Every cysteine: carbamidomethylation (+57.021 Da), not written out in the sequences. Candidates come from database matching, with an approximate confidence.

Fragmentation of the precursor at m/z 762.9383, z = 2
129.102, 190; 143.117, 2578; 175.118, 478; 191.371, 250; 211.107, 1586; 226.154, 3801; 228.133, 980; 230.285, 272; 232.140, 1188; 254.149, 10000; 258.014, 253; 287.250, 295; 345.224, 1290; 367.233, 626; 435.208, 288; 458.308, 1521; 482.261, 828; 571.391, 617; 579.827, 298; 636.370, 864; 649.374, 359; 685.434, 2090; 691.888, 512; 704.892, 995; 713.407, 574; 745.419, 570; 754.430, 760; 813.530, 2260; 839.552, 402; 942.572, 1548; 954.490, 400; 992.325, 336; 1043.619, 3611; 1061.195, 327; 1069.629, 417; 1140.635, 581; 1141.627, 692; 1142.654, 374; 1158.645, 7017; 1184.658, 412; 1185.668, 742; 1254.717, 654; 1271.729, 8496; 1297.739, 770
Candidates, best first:
1. (+26)-VQIDTEKNILLGR (confidence 60%)
Explained peaks: {"175.118": "y1", "226.154": "a2", "228.133": "internal NI", "232.140": "y2", "254.149": "b2", "345.224": "y3", "367.233": "b3", "458.308": "y4", "482.261": "b4", "571.391": "y5", "579.827": "y10 2+", "636.370": "y11 2+", "685.434": "y6", "691.888": "y12-NH3 2+", "754.430": "prec-NH3 2+", "813.530": "y7", "942.572": "y8", "954.490": "b8", "1043.619": "y9", "1140.635": "y10-H2O", "1141.627": "y10-NH3", "1158.645": "y10", "1271.729": "y11"}

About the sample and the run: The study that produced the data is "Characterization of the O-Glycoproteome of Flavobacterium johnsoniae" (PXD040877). Species: Flavobacterium johnsoniae UW101. Sample conditions: strain: UW101; extract: SDS-PAGE gel bands, trypsin digest. The enzyme used for digestion was trypsin. For these measurements the instrument was Orbitrap Fusion Lumos.